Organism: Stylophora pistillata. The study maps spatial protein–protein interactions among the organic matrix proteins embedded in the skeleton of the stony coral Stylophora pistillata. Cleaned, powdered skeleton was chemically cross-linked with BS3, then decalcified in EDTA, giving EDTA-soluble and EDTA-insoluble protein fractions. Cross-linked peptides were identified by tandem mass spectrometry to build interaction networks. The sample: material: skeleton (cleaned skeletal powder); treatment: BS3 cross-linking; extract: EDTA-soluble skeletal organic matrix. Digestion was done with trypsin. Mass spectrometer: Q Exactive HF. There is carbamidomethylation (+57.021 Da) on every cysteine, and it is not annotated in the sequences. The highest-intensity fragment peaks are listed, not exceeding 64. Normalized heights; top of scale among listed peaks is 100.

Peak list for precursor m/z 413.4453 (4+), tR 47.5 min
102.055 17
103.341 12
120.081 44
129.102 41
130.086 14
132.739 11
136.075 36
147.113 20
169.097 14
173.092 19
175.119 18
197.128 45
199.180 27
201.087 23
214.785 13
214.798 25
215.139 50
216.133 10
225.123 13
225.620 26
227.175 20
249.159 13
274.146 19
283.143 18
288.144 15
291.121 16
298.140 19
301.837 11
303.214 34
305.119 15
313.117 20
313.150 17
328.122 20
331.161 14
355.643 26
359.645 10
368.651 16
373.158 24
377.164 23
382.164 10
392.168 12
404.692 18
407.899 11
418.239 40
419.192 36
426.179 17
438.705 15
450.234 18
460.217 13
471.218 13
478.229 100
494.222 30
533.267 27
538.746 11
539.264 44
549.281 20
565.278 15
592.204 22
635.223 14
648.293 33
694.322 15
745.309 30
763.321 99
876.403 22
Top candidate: SKDFPAEIS(fo)DDDRK 90%
Modified residues: formylation on S9
Formula: C69H107N19O28
Calculated mass: 1649.7533 Da
Share of listed intensity explained: 51%
Bond coverage: 11 of 13
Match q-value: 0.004
From protein: Uncharacterized protein (AWC38_SpisGene4534, A0A2B4SQ90)
Position in protein: 226-239
Species: Stylophora pistillata
Peaks accounted for: 147.113 (y1), 303.214 (y2), 418.239 (y3), 533.267 (y4), 648.293 (y5), 763.321 (y6), 382.164 (y6++), 876.403 (y7), 438.705 (y7++), 538.746 (y9++), 216.133 (b2), 331.161 (b3), 478.229 (b4), 288.144 (b5++), 129.102 (y1-H2O), 130.086 (y1-NH3), 745.309 (y6-H2O), 373.158 (y6-H2O++), 494.222 (y8-H2O++), 313.150 (b3-H2O), 460.217 (b4-H2O), 450.234 (a4), 169.097 (internal PA), 173.092 (internal AE-CO), 201.087 (internal AE), 298.140 (internal PAE), 102.055 (immonium E), 120.081 (immonium F)